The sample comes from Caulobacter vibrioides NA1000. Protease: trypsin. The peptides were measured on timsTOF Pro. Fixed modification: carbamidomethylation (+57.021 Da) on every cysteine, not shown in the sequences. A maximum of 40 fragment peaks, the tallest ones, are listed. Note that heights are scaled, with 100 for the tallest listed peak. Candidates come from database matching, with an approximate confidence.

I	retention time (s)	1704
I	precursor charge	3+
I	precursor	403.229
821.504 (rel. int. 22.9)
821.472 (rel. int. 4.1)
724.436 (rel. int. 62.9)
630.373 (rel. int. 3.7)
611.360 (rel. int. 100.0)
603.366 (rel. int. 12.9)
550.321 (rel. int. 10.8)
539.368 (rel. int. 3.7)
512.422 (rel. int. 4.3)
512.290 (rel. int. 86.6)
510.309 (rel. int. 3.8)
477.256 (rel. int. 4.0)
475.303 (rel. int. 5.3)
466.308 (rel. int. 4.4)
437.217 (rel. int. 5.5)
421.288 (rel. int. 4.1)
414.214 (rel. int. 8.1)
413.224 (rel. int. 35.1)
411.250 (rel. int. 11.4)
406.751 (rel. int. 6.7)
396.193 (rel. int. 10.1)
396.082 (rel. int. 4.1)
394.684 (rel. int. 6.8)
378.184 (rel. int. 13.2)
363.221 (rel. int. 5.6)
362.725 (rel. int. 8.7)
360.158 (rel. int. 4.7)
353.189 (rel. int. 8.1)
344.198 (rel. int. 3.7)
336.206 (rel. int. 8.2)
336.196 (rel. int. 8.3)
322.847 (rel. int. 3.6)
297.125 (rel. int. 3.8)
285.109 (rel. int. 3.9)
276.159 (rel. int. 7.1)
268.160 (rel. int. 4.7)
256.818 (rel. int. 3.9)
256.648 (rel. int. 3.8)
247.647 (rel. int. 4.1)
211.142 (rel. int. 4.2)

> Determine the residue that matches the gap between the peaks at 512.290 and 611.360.
The gap equals 99.070 and corresponds to valine (V), which has a residue mass of 99.068.

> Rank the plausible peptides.
1) ESGLPLVVHTR | almost certain

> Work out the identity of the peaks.
611.360 [y5]; 512.290 [y4]; 724.436 [y6]; 413.224 [y3]; 821.504 [y7]; 411.250 [y7^2+]; 396.193 [y3-NH3]; 362.725 [y6^2+]; 211.142 [int(LP)]; 247.647 [y4-H2O^2+]; 256.648 [y4^2+]

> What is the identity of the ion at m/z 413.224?
m/z 413.224 is identified as y3, representing the last 3 residues (HTR), charge 1+.

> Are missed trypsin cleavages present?
Missed sites: 0.

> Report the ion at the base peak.
The m/z 611.360 peak is y5, meaning the last 5 residues (VVHTR), charge 1+.